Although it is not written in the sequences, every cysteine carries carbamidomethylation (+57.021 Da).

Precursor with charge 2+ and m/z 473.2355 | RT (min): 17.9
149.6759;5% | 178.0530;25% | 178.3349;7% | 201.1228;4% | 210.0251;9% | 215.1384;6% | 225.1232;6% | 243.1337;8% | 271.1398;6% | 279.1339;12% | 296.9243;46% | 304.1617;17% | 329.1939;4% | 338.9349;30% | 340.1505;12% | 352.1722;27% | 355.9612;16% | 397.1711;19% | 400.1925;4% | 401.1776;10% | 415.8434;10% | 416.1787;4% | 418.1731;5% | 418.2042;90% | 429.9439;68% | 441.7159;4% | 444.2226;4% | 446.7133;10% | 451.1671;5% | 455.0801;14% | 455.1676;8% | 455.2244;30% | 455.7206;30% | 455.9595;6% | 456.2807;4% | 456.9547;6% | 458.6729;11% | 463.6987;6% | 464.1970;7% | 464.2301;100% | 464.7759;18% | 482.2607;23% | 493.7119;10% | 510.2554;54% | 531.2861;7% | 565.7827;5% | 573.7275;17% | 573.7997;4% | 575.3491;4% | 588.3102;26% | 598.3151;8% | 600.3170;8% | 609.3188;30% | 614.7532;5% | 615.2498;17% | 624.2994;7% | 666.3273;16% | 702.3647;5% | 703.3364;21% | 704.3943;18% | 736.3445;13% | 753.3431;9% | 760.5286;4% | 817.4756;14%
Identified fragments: 304.1617 y2, 418.2042 y3, 531.2861 y4, 588.3102 y5, 703.3364 y6, 352.1722 y6²⁺, 243.1337 b2, 400.1925 y3-H2O, 401.1776 y3-NH3, 225.1232 b2-H2O, 340.1505 b3-H2O, 397.1711 b4-H2O, 510.2554 b5-H2O, 624.2994 b6-H2O, 753.3431 b7-H2O, 215.1384 a2, 464.2301 parent-H2O²⁺
Matches:
1) ELDGLNER [near certain, 99%]
Mods: none | Calculated monoisotopic mass: 944.4563 Da | Error: +0.1 ppm | Matched intensity: 41% | Bonds covered: 5 of 7 | Species: Staphylococcus aureus | Observed mass: 944.456 Da | Residues whose order the peaks leave open: E1-L2, E7-R8

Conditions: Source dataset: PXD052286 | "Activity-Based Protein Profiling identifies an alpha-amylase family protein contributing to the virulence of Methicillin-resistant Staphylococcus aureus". Species sampled: Staphylococcus aureus. Recorded for this sample: strain: USA300 JE2; material: cells; medium: tryptic soy agar with 100 mM MgCl2; time: 24 h growth; extract: streptavidin enrichment of probe-labelled proteins. Proteolysis: trypsin. Instrument used: LTQ Orbitrap. Fragmentation used: CID.